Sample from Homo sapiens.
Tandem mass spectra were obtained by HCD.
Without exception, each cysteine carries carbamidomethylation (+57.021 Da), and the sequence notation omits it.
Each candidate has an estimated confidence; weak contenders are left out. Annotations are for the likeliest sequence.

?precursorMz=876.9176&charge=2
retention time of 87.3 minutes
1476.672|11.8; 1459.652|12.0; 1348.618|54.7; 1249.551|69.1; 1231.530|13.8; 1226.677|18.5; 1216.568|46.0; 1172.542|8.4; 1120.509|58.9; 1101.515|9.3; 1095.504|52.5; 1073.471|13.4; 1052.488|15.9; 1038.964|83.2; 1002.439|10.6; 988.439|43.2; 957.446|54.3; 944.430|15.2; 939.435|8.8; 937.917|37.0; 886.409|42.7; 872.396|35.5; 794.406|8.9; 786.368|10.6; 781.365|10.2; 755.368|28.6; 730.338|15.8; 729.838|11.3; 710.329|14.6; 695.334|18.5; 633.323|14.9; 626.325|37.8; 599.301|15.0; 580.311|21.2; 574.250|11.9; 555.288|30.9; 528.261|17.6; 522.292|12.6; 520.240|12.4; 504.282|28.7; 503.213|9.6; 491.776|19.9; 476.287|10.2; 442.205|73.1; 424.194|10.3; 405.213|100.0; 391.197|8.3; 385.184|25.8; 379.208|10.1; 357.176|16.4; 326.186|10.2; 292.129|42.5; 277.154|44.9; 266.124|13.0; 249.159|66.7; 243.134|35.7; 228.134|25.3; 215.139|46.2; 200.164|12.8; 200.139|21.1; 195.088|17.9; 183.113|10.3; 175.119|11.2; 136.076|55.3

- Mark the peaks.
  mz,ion
385.18,y4
442.21,y5 +G
555.29,y6 +I
626.33,y7 +A
755.37,y8 +E
886.41,y9 +M
957.45,y10 +A
1120.51,y11 +Y
1249.55,y12 +E
1348.62,y13 +V
1476.67,y14 +Q
277.15,b2 +LY
405.21,b3 +Q
504.28,b4 +V
633.32,b5 +E
424.19,y5-H2O
939.44,y10-H2O
1231.53,y12-H2O
1459.65,y14-NH3
729.84,y14-H2O 2+
249.16,a2
476.29,a4
195.09,internal GH
200.14,internal QV-CO
228.13,internal QV
266.12,internal GHA
292.13,internal YQ
357.18,internal QVE
379.21,internal AIGH
391.20,internal YQV
520.24,internal YQVE
136.08,immonium Y
730.34,y14-H2O 2+ isotope

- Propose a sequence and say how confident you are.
  LYQVEYAMEAIGHAGT
Estimated confidence: very strong
Alternatives: none

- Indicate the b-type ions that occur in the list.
  b2, b3, b4 and b5.